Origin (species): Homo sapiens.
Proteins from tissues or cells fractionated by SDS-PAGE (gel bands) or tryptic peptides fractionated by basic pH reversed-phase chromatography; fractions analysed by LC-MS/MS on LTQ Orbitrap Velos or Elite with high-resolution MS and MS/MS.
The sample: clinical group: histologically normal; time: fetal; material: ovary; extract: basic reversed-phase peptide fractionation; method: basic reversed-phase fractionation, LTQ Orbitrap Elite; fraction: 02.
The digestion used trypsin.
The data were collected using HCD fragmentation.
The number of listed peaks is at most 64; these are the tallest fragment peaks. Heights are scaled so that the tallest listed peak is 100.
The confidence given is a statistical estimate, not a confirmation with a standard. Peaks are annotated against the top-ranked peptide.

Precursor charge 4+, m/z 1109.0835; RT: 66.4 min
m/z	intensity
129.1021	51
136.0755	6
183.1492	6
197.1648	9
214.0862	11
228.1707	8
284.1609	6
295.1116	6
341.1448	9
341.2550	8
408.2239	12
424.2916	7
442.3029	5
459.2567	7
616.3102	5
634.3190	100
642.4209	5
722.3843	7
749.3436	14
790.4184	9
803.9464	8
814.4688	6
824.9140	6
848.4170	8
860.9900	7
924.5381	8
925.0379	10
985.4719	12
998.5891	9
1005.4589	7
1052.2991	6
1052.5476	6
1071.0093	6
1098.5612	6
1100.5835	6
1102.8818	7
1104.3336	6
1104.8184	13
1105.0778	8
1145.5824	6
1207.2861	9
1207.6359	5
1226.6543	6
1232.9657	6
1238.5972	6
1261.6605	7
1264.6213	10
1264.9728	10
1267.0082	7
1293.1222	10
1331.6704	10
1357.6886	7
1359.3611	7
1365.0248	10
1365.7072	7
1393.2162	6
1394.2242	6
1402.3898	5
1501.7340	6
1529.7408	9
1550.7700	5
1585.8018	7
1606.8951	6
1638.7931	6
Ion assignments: 408.2239 y3 +NFK | 634.3190 y5 +PE | 749.3436 y6 +D | 848.4170 y7 +V | 985.4719 y8 +H | 1098.5612 y9 +L | 1226.6543 y10 +K | 1501.7340 y12 +C(cam)D | 1638.7931 y13 +H | 1264.6213 y21^2+ | 1293.1222 y22^2+ +G | 1102.8818 y28^3+ | 1145.5824 y29^3+ +K | 1402.3898 y37^3+ | 228.1707 b2 +KV | 341.2550 b3 +L | 442.3029 b4 +T | 642.4209 b6 +SL | 814.4688 b8 +GD | 998.5891 b10 +AI | 1606.8951 b15 | 803.9464 b15^2+ | 924.5381 b17^2+ +LK | 1267.0082 b34^3+ | 129.1021 y1-H2O | 616.3102 y5-H2O | 424.2916 b4-H2O | 1104.3336 precursor-H2O^4+ | 341.1448 int. PEN | 925.0379 b17^2+ isotope
Hits:
- KVLTSLGDAIKHLDDLKGTFAQLSELHC(cam)DKLHVDPENFK via the M+1 peak | 90%
Modifications: carbamidomethylation on C28; Formula: C197H315N53O61S; Cleavages seen: 19 of 38; Source protein: Hemoglobin subunit gamma-2 (HBG2, P69892); Stretches of unproven order: K1-V2, S5-L6, G7-D8, A9-I10, H12-D15, L16-K17, T19-L26, C28-D29, P35-E36, N37-K39